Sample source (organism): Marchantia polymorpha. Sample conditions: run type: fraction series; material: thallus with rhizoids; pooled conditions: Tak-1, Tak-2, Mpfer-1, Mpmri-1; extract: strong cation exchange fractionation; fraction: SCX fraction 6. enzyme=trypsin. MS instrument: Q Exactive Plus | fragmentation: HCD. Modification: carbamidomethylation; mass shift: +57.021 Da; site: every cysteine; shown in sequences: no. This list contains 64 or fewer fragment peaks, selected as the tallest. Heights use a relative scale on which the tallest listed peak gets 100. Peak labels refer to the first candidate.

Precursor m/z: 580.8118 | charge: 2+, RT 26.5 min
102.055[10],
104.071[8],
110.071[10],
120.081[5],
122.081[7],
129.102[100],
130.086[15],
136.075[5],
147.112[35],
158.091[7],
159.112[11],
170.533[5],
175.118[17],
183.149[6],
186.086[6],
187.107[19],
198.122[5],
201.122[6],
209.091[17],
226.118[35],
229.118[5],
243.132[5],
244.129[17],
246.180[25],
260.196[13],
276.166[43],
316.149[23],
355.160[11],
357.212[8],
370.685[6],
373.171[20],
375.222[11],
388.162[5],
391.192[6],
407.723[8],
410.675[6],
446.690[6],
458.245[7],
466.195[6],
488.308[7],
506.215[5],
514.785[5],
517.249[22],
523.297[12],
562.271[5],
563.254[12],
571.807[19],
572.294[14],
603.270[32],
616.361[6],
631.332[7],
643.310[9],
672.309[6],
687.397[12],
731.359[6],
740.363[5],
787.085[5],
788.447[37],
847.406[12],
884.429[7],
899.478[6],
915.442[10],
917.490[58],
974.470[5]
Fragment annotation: {"Imm-E": 102.055, "y1-H2O+": 129.102, "y1-NH3+": 130.086, "y1+": 147.112, "internal-EV-CO": 201.122, "b2-H2O+": 226.118, "internal-EV": 229.118, "internal-LE": 243.132, "b2+": 244.129, "y2+": 246.180, "b3-H2O+": 355.160, "y3-H2O+": 357.212, "b3+": 373.171, "y3+": 375.222, "y4+": 488.308, "y9-NH3++": 514.785, "y9++": 523.297, "p-H2O++": 571.807, "p-NH3++": 572.294, "y5+": 616.361, "y6+": 687.397, "y7+": 788.447, "y8-H2O+": 899.478, "b8+": 915.442, "y8+": 917.490}
Call: DKETAQLEVK - 99%
Chemical formula: C49H85N13O19 | Precursor error: +0.5 ppm | Matched intensity: 55% | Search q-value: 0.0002 | Protein: Clathrin heavy chain (AXG93_2402s1260, A0A176VTJ1) | Species: Marchantia polymorpha | Neutral mass: 1159.609 Da | Stretches of unproven order: none